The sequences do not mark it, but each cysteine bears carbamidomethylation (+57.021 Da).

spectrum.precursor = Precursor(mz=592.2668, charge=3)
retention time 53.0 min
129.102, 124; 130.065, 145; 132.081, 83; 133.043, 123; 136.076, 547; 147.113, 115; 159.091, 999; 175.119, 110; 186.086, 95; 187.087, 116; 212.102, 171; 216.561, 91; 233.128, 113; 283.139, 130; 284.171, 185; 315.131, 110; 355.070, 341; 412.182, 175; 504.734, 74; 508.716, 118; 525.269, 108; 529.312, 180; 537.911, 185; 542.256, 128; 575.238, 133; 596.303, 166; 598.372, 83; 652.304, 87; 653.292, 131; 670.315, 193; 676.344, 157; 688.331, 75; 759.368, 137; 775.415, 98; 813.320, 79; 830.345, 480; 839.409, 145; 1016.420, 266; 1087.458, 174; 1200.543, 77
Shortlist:
1) YPNAELAWCQEEHK (very strong)
Modified residues: only the fixed ones | Formula: C78H111N21O25S | Monoisotopic mass: 1773.7781 Da | Precursor mass error: +0.3 ppm | Explained intensity: 77% | Backbone bonds with an ion: 9 of 13 | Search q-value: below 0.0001 | Organism: Mus musculus | Measured neutral mass: 1773.779 Da
Explained peaks:
y1-H2O	129.102
imm(C(cam))	133.043
imm(Y)	136.076
y1	147.113
imm(W)	159.091
int. NA	186.086
int. PN	212.102
a2	233.128
int. PNA	283.139
y2	284.171
int. NAE	315.131
int. PNAE	412.182
y7²⁺	508.716
int. PNAEL	525.269
y13³⁺	537.911
y4	542.256
b5	575.238
int. PNAELA	596.303
y5-H2O	652.304
y5-NH3	653.292
y5	670.315
b6	688.331
b7	759.368
y6-NH3	813.320
y6	830.345
y7	1016.420
y8	1087.458
y9	1200.543

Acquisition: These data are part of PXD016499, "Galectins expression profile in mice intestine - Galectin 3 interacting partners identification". In terms of species, the sample is from Mus musculus. Proteins were proteolysed with trypsin. Ions fragmented via HCD.